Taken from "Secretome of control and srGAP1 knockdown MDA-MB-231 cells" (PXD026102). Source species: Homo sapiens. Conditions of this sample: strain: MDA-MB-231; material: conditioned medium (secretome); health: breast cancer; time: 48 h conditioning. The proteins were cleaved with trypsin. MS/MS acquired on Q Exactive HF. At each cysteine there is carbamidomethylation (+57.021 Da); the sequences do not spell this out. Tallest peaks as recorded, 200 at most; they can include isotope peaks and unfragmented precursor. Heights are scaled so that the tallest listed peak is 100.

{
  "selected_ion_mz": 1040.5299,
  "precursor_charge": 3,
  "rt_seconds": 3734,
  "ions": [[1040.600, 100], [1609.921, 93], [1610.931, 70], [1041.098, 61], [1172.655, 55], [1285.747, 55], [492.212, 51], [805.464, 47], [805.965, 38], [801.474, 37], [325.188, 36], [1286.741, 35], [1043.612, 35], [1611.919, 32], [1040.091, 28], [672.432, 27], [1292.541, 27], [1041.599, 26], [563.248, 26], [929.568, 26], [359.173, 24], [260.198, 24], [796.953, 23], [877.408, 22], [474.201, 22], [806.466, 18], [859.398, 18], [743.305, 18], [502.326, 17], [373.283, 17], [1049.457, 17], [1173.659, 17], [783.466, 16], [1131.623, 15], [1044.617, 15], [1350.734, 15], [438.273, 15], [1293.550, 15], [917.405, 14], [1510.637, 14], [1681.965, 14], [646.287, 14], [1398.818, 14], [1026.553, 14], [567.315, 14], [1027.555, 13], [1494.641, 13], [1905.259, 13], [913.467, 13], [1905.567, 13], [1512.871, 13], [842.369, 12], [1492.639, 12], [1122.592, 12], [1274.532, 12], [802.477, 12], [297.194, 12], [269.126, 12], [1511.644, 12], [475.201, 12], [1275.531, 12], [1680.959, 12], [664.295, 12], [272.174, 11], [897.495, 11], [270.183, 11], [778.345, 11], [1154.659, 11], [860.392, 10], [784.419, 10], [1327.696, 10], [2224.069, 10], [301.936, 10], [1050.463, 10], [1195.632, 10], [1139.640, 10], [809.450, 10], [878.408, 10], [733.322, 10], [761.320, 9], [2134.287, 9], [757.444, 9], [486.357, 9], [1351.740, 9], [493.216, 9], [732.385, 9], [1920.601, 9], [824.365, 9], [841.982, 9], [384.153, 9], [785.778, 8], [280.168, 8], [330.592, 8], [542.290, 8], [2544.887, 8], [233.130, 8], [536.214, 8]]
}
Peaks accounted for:
- y2+ +LK, 260.20
- y3+ +L, 373.28
- y4+ +E, 502.33
- y6+ +GL, 672.43
- y7+ +E, 801.47
- y8+ +K, 929.57
- y9+ +N, 1043.61
- y10+ +E, 1172.66
- y11+ +L, 1285.75
- y12+ +I, 1398.82
- y13+ +N, 1512.87
- y14+ +P, 1609.92
- y14++, 805.46
- y15+ +A, 1680.96
- b4+, 492.21
- b5+ +A, 563.25
- b6+ +T, 664.30
- b7+ +N, 778.35
- b8+ +V, 877.41
- b10+ +GD, 1049.46
- b13+ +EGG, 1292.54
- b15+ +FA, 1510.64
- y7-H2O+, 783.47
- y14-NH3++, 796.95
- b3-H2O+, 359.17
- b4-H2O+, 474.20
- b6-H2O+, 646.29
- b7-NH3+, 761.32
- b8-H2O+, 859.40
- b9-NH3+, 917.41
- b13-H2O+, 1274.53
- b15-H2O+, 1492.64
- int. PNI, 325.19
- int. PNIL, 438.27
- int. PNILE, 567.32
- b4-H2O+ isotope, 475.20
- b4+ isotope, 493.22
- y7+ isotope, 802.48
- y14++ isotope, 805.97
- y14++ 2nd isotope, 806.47
- b8+ isotope, 878.41
- y9+ isotope, 1044.62
- b10+ isotope, 1050.46
- y10+ isotope, 1173.66
- b13-H2O+ isotope, 1275.53
- y11+ isotope, 1286.74
- b13+ isotope, 1293.55
- b15+ isotope, 1511.64
- y14+ isotope, 1610.93
- y15+ isotope, 1681.97
Putative peptide: (+27.99)-YGKDATNVGDEGGFAPNILENKEGLELLK [0.90]
Formula: C137H215N35O48; Mass error: +7.0 ppm; Share of listed intensity explained: 63%; Cleavages seen: 20 of 28; Protein match: Alpha-enolase (ENO1, P06733); Species: Homo sapiens